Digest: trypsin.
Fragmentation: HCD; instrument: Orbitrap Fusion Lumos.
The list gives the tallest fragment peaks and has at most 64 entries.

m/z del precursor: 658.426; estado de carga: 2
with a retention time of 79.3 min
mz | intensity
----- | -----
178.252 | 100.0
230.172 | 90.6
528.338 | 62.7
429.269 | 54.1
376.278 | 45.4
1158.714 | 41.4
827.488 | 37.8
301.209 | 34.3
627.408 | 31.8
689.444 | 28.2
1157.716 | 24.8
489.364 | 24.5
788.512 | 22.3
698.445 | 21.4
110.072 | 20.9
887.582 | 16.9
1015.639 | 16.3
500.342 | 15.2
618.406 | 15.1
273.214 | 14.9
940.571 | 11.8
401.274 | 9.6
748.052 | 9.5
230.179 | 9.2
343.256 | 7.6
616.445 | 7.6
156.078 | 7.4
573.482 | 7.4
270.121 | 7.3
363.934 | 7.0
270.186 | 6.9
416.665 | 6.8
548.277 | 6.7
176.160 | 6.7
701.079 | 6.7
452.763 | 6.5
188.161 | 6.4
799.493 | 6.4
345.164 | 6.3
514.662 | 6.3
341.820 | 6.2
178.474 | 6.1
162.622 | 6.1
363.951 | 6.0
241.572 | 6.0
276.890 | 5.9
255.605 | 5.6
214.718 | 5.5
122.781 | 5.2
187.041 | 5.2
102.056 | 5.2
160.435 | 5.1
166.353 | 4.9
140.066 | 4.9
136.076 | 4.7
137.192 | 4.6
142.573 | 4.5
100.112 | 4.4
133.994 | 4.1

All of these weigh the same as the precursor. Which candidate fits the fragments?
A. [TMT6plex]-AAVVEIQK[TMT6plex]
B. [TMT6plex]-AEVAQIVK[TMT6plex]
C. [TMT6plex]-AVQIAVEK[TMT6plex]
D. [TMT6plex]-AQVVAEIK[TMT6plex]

Pick D, [TMT6plex]-AQVVAEIK[TMT6plex]. A count of matched b and y ions gives 4 for A, 4 for B, 6 for C and 14 for D.

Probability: 99%
Labelled peaks: 102.06 = imm E; 230.17 = tag ion; 273.21 = a1; 301.21 = b1; 376.28 = y1; 401.27 = a2; 429.27 = b2; 489.36 = y2; 500.34 = a3; 528.34 = b3; 618.41 = y3; 627.41 = b4; 689.44 = y4; 698.45 = b5; 788.51 = y5; 799.49 = a6; 827.49 = b6; 887.58 = y6; 940.57 = b7; 1015.64 = y7